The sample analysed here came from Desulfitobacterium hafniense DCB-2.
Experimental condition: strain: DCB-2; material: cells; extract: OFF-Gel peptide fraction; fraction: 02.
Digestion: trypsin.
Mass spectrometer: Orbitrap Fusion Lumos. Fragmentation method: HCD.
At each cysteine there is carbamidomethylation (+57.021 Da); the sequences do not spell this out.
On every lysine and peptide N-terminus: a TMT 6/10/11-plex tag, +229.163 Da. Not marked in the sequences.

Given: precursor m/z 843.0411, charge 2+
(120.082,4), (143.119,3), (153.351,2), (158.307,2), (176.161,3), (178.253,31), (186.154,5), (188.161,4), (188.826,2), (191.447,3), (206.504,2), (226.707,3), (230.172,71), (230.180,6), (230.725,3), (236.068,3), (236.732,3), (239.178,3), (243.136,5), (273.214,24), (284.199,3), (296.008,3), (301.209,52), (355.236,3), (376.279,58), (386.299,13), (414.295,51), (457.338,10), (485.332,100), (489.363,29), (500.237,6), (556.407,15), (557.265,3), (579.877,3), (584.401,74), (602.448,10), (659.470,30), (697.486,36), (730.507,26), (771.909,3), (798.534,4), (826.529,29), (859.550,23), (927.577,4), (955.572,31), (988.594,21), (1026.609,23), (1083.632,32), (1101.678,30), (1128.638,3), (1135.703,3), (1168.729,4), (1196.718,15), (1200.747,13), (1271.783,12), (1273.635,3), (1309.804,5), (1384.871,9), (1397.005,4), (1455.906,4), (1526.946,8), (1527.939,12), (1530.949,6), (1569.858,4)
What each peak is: 376.279 is y1 | 489.363 is y2 | 602.448 is y3 | 659.470 is y4 | 730.507 is y5 | 859.550 is y6 | 988.594 is y7 | 1101.678 is y8 | 1200.747 is y9 | 1271.783 is y10 | 1384.871 is y11 | 301.209 is b1 | 414.295 is b2 | 485.332 is b3 | 584.401 is b4 | 697.486 is b5 | 826.529 is b6 | 955.572 is b7 | 1026.609 is b8 | 1083.632 is b9 | 1196.718 is b10 | 1309.804 is b11 | 273.214 is a1 | 386.299 is a2 | 457.338 is a3 | 556.407 is a4 | 798.534 is a6 | 927.577 is a7 | 1168.729 is a10 | 243.136 is internal LE | 284.199 is internal LAV | 355.236 is internal AGLI | 230.172 is tag ion
Plausible peptides:
  ALAVLEQ(deam)AGLIK, probability 0.99
Calculated mass: 1684.0541 Da; Bonds covered: 11 of 11; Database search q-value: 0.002; Source protein: Lipoprotein (Dhaf_1485, B8FP12); Protein's organism: Desulfitobacterium hafniense; Neutral mass: 1684.068 Da; Order not fixed by the main ion series: none